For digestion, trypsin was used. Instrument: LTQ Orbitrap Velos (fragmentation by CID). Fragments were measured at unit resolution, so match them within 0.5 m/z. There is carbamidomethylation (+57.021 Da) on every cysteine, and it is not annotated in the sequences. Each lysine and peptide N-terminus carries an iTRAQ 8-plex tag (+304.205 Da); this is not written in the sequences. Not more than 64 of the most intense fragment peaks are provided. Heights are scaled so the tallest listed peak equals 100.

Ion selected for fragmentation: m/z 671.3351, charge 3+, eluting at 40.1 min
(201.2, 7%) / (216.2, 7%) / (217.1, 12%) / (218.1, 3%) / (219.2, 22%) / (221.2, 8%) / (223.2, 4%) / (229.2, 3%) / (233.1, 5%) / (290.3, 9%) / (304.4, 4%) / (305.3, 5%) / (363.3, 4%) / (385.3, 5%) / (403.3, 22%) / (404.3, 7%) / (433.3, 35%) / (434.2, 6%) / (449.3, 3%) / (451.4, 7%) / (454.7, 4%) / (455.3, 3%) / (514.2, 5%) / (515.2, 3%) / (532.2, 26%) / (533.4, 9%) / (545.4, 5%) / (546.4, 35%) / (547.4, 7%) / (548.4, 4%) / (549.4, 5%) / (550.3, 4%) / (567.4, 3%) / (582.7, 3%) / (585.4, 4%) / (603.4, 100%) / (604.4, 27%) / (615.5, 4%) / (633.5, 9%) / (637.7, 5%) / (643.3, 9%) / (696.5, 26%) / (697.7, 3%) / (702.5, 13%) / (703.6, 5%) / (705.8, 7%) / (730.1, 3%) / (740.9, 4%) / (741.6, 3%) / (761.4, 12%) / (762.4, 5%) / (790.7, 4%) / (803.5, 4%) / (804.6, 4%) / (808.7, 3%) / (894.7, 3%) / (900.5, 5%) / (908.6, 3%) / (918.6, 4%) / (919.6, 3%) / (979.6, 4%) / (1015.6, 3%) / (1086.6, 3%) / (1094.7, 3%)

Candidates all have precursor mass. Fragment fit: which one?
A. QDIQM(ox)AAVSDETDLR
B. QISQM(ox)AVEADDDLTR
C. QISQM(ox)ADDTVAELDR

The peptide is QISQM(ox)ADDTVAELDR (C).

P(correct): 0.99
Fragment matches: y5 = 603.4, b2 = 546.4, b1 = 433.3, y5 M+1 = 604.4, b10-H2O²⁺ = 696.5, y4 = 532.2, y3 = 403.3, y6 = 702.5, b1²⁺ = 217.1, b4 = 761.4, y4 M+1 = 533.4, b3 = 633.5, y2 = 290.3, b2 M+1 = 547.4, y3 M+1 = 404.3, b1 M+1 = 434.2, y8-H2O = 900.5, y6 M+1 = 703.6, y3-H2O = 385.3, b4 M+1 = 762.4, y7 = 803.5, b11²⁺ = 740.9, y5-H2O = 585.4, y8 = 918.6, b6 = 979.6, b3-H2O = 615.5, y10-H2O = 1086.6, b5 = 908.6, b7 = 1094.7